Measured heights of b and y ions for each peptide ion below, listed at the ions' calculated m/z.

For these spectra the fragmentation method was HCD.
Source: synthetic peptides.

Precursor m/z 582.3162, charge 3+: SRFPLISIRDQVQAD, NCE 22
134.04 ... 1964 "y1"
205.08 ... 3418 "y2"
244.63 ... 114 "b4^2+"
301.18 ... 134 "b5^2+"
333.14 ... 811 "y3"
357.72 ... 341 "b6^2+"
516.26 ... 176 "y9^2+"
535.83 ... 426 "b9^2+"
593.34 ... 181 "b10^2+"
601.35 ... 701 "b5"
657.37 ... 2756 "b11^2+"
706.90 ... 6655 "b12^2+"
714.43 ... 307 "b6"
770.93 ... 10000 "b13^2+"
806.45 ... 1719 "b14^2+"
1031.51 ... 216 "y9"

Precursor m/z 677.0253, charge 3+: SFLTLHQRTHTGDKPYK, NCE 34
147.11 ... 6455 "y1"
235.11 ... 10000 "b2"
310.18 ... 2627 "y2"
348.19 ... 2191 "b3"
407.23 ... 8687 "y3"
535.32 ... 5034 "y4"
665.85 ... 1675 "y11^2+"
734.38 ... 4775 "y12^2+"
747.88 ... 1813 "b13^2+"
841.44 ... 5161 "y14^2+"
897.98 ... 3013 "y15^2+"
1046.53 ... 1705 "y9"

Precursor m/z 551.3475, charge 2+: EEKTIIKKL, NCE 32
132.10 ... 2913 "y1"
259.09 ... 834 "b2"
260.20 ... 10000 "y2"
387.19 ... 532 "b3"
388.29 ... 5166 "y3"
422.30 ... 2913 "y7^2+"
485.80 ... 5820 "b8^2+"
486.83 ... 2045 "y8^2+"
488.24 ... 2391 "b4"
501.38 ... 2976 "y4"
601.32 ... 2034 "b5"
614.46 ... 2185 "y5"
714.40 ... 1824 "b6"
715.51 ... 3945 "y6"
842.50 ... 594 "b7"
843.60 ... 1398 "y7"

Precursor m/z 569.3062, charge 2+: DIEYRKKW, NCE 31
205.10 ... 2144 "y1"
229.12 ... 3337 "b2"
333.19 ... 1915 "y2"
358.16 ... 966 "b3"
390.73 ... 1691 "y5^2+"
455.25 ... 3887 "y6^2+"
461.29 ... 509 "y3"
467.26 ... 10000 "b7^2+"
511.79 ... 5107 "y7^2+"
617.39 ... 1035 "y4"
677.33 ... 665 "b5"
780.45 ... 4043 "y5"
805.42 ... 2805 "b6"
909.49 ... 8560 "y6"
933.52 ... 2751 "b7"

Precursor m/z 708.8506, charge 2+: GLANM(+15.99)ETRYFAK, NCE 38
147.11 ... 5791 "y1"
171.11 ... 10000 "b2"
218.15 ... 4648 "y2"
242.15 ... 2148 "b3"
356.19 ... 398 "b4"
365.22 ... 1541 "y3"
393.22 ... 308 "y6^2+"
445.21 ... 211 "b8^2+"
528.28 ... 963 "y4"
531.26 ... 463 "y8^2+"
588.28 ... 488 "y9^2+"
623.80 ... 224 "y10^2+"
684.38 ... 1613 "y5"
785.43 ... 5190 "y6"
889.42 ... 793 "b8"
914.47 ... 4473 "y7"
1052.48 ... 240 "b9"
1061.51 ... 942 "y8"
1175.55 ... 859 "y9"
1199.55 ... 335 "b10"
1246.59 ... 552 "y10"

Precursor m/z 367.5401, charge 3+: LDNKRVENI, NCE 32
132.10 ... 10000 "y1"
229.12 ... 5864 "b2"
314.18 ... 7285 "b5^2+"
428.24 ... 5103 "b7^2+"
485.26 ... 3835 "b8^2+"
494.26 ... 3933 "y8^2+"
627.36 ... 7085 "b5"

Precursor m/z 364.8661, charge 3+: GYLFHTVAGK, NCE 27
147.11 ... 1311 "y1"
204.13 ... 2168 "y2"
221.09 ... 2284 "b2"
275.17 ... 2900 "y3"
306.68 ... 10000 "y6^2+"
334.18 ... 115 "b3"
374.24 ... 1929 "y4"
380.21 ... 6636 "y7^2+"
436.75 ... 4341 "y8^2+"
475.29 ... 5527 "y5"
518.28 ... 92 "y9^2+"
612.35 ... 5791 "y6"
759.41 ... 1395 "y7"

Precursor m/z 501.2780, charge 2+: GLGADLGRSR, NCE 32
171.11 ... 1425 "b2"
175.12 ... 972 "y1"
228.13 ... 1359 "b3"
262.15 ... 535 "y2"
294.68 ... 10000 "y5^2+"
299.17 ... 291 "b4"
352.20 ... 426 "y6^2+"
387.71 ... 409 "y7^2+"
414.20 ... 558 "b5"
416.23 ... 2115 "y8^2+"
472.77 ... 726 "y9^2+"
475.27 ... 437 "y4"
527.28 ... 104 "b6"
588.36 ... 789 "y5"
703.38 ... 468 "y6"
740.40 ... 252 "b8"
827.44 ... 363 "b9"
831.44 ... 836 "y8"

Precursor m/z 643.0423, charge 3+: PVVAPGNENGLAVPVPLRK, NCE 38
147.11 ... 1172 "y1"
197.13 ... 4019 "b2"
257.18 ... 229 "y4^2+"
296.20 ... 2045 "b3"
303.21 ... 136 "y2"
355.24 ... 546 "y6^2+"
367.23 ... 1801 "b4"
416.30 ... 147 "y3"
464.29 ... 233 "b5"
513.35 ... 3718 "y4"
521.31 ... 198 "b6"
612.42 ... 391 "y5"
635.35 ... 331 "b7"
709.47 ... 10000 "y6"
732.42 ... 157 "y14^2+"
764.39 ... 424 "b8"
780.95 ... 504 "y15^2+"
808.54 ... 1091 "y7"
878.44 ... 153 "b9"
879.58 ... 1862 "y8"
935.46 ... 1539 "b10"
992.66 ... 140 "y9"
1048.54 ... 282 "b11"
1049.68 ... 301 "y10"
1119.58 ... 287 "b12"
1163.73 ... 281 "y11"